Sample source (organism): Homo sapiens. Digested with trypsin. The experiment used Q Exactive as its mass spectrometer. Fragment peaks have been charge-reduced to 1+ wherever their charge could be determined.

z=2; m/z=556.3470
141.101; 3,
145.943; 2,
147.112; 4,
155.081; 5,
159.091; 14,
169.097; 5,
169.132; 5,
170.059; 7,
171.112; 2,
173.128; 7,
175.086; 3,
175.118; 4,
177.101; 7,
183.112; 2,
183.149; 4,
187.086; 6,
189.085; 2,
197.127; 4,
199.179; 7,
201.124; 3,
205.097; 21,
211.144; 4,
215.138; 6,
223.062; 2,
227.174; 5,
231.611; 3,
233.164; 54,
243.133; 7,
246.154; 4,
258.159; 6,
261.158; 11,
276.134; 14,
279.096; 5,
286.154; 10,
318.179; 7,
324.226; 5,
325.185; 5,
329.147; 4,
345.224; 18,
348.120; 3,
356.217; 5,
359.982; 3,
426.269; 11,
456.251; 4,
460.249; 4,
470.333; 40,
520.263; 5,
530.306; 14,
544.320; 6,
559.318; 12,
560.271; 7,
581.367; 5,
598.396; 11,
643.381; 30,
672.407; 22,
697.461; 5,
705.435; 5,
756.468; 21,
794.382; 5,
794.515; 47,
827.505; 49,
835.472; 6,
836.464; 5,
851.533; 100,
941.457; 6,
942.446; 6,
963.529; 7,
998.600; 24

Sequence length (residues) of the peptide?
Residues: 10.

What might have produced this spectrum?
#1 IFGPVQPILK: 99%

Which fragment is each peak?
147.112 → y1
155.081 → int(GP)
169.132 → int(PV-CO)
177.101 → int(FG-CO)
183.149 → int(PI-CO)
197.127 → int(PV)
199.179 → int(IL-CO)
205.097 → int(FG)
211.144 → int(PI)
227.174 → int(IL)
233.164 → a2
261.158 → b2
318.179 → b3
324.226 → int(PIL)
325.185 → int(PVQ)
426.269 → y8²⁺
470.333 → y4
581.367 → y5-NH3
598.396 → y5
697.461 → y6
794.515 → y7
835.472 → b8-NH3
851.533 → y8
998.600 → y9

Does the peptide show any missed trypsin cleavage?
There are none.